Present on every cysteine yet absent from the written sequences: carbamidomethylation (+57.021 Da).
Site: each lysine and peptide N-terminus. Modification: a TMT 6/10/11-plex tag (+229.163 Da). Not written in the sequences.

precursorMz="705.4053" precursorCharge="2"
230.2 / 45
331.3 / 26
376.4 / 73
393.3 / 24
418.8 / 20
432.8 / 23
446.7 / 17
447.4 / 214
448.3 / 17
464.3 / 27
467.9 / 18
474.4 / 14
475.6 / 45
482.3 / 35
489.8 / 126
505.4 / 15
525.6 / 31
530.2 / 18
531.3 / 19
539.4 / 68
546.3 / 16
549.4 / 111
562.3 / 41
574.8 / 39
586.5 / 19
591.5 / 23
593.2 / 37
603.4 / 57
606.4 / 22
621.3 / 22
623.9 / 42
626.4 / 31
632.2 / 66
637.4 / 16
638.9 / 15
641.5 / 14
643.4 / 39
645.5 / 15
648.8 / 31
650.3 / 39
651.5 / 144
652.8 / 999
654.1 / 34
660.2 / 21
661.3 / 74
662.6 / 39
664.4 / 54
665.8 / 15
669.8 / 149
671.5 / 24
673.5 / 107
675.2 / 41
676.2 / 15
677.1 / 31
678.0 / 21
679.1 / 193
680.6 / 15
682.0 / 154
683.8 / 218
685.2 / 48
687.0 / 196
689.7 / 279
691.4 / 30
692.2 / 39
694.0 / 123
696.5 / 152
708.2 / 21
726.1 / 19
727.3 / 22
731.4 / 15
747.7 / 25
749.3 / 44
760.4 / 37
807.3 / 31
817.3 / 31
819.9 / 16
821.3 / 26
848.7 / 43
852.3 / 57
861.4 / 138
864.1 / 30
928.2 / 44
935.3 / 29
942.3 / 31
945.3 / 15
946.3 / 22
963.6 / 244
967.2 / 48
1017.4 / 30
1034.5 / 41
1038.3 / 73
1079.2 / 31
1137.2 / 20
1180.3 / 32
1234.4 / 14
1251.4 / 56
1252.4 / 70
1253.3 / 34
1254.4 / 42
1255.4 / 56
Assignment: YAEDVGAVK [90%]
Molecular formula: C58[13C]8H106N12[15N]2O19
Theoretical neutral mass: 1408.7968 Da
Intensity explained: 7%
Cleavages seen: 7 of 8
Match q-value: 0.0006
From protein: Pre-mRNA-splicing factor CWC25 homolog (CWC25, Q9NXE8)
Neutral mass: 1408.796 Da
Residues whose order the peaks leave open: G6-A7
Fragment assignments:
y1: 376.4
b1: 393.3
b2: 464.3
b3: 593.2
y4: 603.4
prec-H2O(2+): 696.5
b4: 708.2
b7: 935.3
b8: 1034.5

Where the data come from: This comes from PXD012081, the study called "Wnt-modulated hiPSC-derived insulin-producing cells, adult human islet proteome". The sample originates from Homo sapiens. Sample details: run type: fraction series; material: hiPSC-derived pancreatic endocrine cells and adult pancreatic islets (mixed in TMT pool); extract: basic pH reversed-phase peptide fraction. Peptides were produced with trypsin as the protease. Recorded with CID fragmentation (instrument: Orbitrap Fusion). MS2 resolution: low (0.5 m/z tolerance).